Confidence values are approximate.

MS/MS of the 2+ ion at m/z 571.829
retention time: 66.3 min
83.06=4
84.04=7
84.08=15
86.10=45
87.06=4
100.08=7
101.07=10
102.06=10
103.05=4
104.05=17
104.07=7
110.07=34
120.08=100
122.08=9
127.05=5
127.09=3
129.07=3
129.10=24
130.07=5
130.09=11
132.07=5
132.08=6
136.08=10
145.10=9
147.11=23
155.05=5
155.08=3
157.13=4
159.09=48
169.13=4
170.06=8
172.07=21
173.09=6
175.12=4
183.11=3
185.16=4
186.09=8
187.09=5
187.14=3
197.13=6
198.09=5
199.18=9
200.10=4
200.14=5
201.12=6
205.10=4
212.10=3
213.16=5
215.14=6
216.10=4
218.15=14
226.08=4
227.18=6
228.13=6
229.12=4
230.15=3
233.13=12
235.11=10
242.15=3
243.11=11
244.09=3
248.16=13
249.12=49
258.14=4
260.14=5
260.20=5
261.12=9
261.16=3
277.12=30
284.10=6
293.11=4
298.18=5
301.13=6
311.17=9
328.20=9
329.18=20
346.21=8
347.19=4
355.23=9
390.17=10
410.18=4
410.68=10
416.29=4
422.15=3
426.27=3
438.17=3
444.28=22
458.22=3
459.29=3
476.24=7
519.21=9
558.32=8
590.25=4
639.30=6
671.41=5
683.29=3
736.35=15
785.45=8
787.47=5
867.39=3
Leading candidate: GNALTNGVGVLK
How sure: probable
Other possibilities: -
Modifications: none; Molecular formula: C49H87N15O16; Share of listed intensity explained: 18%; Taxon: Staphylococcus aureus; Measured neutral mass: 1141.643 Da; Order taken from the database: G1-N2, T5-V8, G9-V10
Interpreted peaks:
86.10: immonium L/I
129.10: y(1)-H2O
147.11: y(1)
172.07: b(2)
84.08: immonium K-NH3
130.09: y(1)-NH3
243.11: b(3)
787.47: y(8)
260.20: y(2)
155.05: b(2)-NH3
416.29: y(4)
87.06: immonium N
226.08: b(3)-NH3
Probably mixed in: FEMPYEEAK, charge 2, m/z 572.25; its peaks: y(2) 218.15, b(2) 277.12, y(3) 347.19, y(4) 476.24, y(5) 639.30, y(6) 736.35, y(7) 867.39

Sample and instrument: Organism of origin: Staphylococcus aureus. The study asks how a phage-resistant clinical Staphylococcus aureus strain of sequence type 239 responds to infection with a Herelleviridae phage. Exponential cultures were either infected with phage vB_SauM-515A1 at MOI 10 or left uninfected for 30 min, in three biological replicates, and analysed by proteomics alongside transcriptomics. Sample details: strain: SA191REV (sequence type 239); material: cells; medium: LB. The sample was digested using trypsin. Data acquired on Q Exactive HF.